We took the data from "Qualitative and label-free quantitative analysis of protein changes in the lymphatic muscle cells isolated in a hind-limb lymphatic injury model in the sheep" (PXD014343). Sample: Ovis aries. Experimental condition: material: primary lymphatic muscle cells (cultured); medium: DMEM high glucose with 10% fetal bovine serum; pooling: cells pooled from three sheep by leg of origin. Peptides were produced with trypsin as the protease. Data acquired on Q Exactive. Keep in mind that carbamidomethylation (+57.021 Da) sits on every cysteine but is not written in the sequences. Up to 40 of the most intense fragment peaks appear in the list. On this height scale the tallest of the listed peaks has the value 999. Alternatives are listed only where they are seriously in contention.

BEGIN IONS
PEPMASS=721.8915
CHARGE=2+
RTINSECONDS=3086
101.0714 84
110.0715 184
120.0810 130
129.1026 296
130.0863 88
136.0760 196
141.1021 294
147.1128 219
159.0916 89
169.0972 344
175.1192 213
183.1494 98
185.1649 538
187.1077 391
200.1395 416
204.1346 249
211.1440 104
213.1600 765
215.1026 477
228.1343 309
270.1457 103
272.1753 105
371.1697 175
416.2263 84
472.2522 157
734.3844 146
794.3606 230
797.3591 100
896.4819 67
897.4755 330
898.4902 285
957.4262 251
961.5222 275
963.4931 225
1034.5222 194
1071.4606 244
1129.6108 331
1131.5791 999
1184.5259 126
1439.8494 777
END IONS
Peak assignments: 147.1128 [y1], 961.5222 [y9], 1129.6108 [y11], 215.1026 [b2], 129.1026 [y1-H2O], 130.0863 [y1-NH3], 200.1395 [y2-H2O], 472.2522 [y9-H2O++], 187.1077 [a2]
Best candidate: DVVPATETEVALAK
Conf.: good
Mods: none
Calculated mass: 1441.7664 Da
Mass error: +1.4 ppm
Share of listed intensity explained: 25%
Backbone bonds with an ion: 4 of 13
Source protein: Microtubule associated protein 4 (MAP4, A0AC11D9J4)
Position in protein: 265-278
Organism: Ovis aries